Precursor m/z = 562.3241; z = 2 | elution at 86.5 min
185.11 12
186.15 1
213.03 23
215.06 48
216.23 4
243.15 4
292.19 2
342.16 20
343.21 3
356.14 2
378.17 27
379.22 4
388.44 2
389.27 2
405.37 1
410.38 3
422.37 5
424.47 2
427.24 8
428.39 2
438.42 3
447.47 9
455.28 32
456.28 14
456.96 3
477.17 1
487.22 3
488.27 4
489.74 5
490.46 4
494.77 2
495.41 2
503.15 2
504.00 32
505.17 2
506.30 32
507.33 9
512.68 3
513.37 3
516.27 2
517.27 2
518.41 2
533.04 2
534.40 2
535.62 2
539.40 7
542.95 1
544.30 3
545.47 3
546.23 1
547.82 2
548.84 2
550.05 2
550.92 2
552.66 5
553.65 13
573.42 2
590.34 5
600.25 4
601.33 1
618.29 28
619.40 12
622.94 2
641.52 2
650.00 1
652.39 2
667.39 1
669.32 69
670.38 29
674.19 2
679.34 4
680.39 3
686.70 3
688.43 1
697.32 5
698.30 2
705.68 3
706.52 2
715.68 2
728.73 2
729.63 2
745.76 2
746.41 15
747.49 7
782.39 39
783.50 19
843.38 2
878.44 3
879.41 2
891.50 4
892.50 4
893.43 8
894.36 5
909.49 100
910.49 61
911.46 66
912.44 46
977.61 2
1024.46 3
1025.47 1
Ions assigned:
* 215.06 = y2 +PV
* 378.17 = y3 +Y
* 506.30 = y4 +K
* 669.32 = y5 +Y
* 782.39 = y6 +L
* 911.46 = y7 +E
* 1024.46 = y8 +L
* 213.03 = b2 +VL
* 342.16 = b3 +E
* 455.28 = b4 +L
* 618.29 = b5 +Y
* 746.41 = b6 +K
* 909.49 = b7 +Y
* 488.27 = y4-H2O
* 893.43 = y7-H2O
* 600.25 = b5-H2O
* 891.50 = b7-H2O
* 892.50 = b7-NH3
* 185.11 = a2
* 427.24 = a4
* 590.34 = a5
* 504.00 = b8++ or y8-H2O++
* 379.22 = y3 M+1
* 507.33 = y4 M+1
* 601.33 = b5-H2O M+1
* 619.40 = b5 M+1
* 670.38 = y5 M+1
* 747.49 = b6 M+1
* 783.50 = y6 M+1
* 910.49 = b7 M+1
* 912.44 = y7 M+1
* 1025.47 = y8 M+1
Best candidate: VLELYKYPV [99%]
Modified residues: none
Formula: C56H86N10O14
Monoisotopic mass: 1122.6325 Da
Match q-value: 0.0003
Measured neutral mass: 1122.634 Da
Order not shown by the fragments: P8-V9

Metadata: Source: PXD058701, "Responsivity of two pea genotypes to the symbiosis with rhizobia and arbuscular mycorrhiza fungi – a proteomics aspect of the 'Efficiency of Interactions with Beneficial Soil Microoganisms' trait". The material is from Lathyrus oleraceus. Sample details: strain: k-3358 (low responsive); material: root; treatment: non-inoculated control; time: 4 weeks growth; medium: non-sterile soil. Peptides were generated by digestion with trypsin. Run on LTQ Orbitrap, fragmented with CID. Fragment masses are of low resolution, good to about 0.5 m/z.